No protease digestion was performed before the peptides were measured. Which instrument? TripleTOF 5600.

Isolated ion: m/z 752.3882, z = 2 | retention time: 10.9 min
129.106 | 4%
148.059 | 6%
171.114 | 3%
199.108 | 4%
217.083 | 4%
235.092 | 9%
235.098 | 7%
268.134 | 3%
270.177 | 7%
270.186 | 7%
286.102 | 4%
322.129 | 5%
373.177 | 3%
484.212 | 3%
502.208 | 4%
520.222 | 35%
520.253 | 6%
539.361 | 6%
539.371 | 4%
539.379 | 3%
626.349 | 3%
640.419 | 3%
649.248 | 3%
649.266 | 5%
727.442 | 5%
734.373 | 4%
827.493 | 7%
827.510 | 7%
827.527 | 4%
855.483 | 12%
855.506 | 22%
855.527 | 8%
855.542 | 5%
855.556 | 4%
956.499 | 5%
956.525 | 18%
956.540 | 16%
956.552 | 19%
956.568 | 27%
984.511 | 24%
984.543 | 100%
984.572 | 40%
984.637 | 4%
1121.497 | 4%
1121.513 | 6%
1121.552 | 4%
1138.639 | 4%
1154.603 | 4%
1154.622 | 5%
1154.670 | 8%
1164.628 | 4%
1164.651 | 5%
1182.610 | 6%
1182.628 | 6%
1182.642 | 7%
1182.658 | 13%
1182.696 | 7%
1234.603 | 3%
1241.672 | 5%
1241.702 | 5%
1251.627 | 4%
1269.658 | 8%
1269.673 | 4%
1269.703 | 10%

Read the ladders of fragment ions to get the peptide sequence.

Precursor at m/z 752.3882 and 2+, hence neutral mass 1502.762 Da.

y ladder as read from the C-terminus, with water plus a proton (19.018) as the base:
y1 148.059: +129.041 = E
y2 235.092: +87.033 = S
y3 322.129: +87.037 = S
y5 520.222: +198.093 = a gap that fits P + T (order open)
y6 649.266: +129.044 = E
y(n) 1121.513: +472.247 = a gap, not read here
y(n) 1234.603: +113.090 = L/I
How far from the last y ion to MH+? 269.17 = a gap that fits L/I + R (order open)

b ladder (N-terminus first), start = proton (1.007):
b(n) 270.177: +269.170 = a gap that fits L/I + R (order open)
b(n) 539.371: +269.194 = a gap that fits L/I + R (order open)
b(n) 640.419: +101.048 = T
b(n) 727.442: +87.023 = S
b(n) 855.506: +128.064 = Q
b(n) 984.543: +129.037 = E
b(n) 1182.642: +198.099 = a gap that fits P + T (order open)
b(n) 1269.673: +87.031 = S
Remainder from the last b ion to MH+ minus water: 216.09 = a gap that fits C + L/I, or D + T, or E + S (order open)

The complement of y 1121.513 lies 156.11 from b 539.371: R

The steps fix <gap 269.170>LRTSQE<gap 198.099>SSE, where a mass stands for residues that they leave open. Each L may be isoleucine.

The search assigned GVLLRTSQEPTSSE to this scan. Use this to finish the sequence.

269.170: GVL, 269.174 by calculation
198.099: PT, 198.100 by calculation
The peptide's calculated mass is 1502.758 Da.

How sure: 0.99
Fragment assignments:
| m/z | ion |
|---|---|
| 129.11 | a2 |
| 148.06 | y1 |
| 171.11 | int. PT-CO |
| 199.11 | int. PT |
| 217.08 | y2-H2O |
| 235.09 | y2 |
| 270.18 | b3 |
| 322.13 | y3 |
| 373.18 | int. PTSS |
| 502.21 | y5-H2O |
| 520.22 | y5 |
| 539.37 | b5 |
| 626.35 | b12-H2O++ |
| 640.42 | b6 |
| 649.27 | y6 |
| 727.44 | b7 |
| 827.51 | a8 |
| 855.51 | b8 |
| 956.55 | a9 |
| 984.54 | b9 |
| 1121.51 | y10 |
| 1164.63 | b11-H2O |
| 1182.64 | b11 |
| 1234.60 | y11 |
| 1241.67 | a12 |
| 1269.67 | b12 |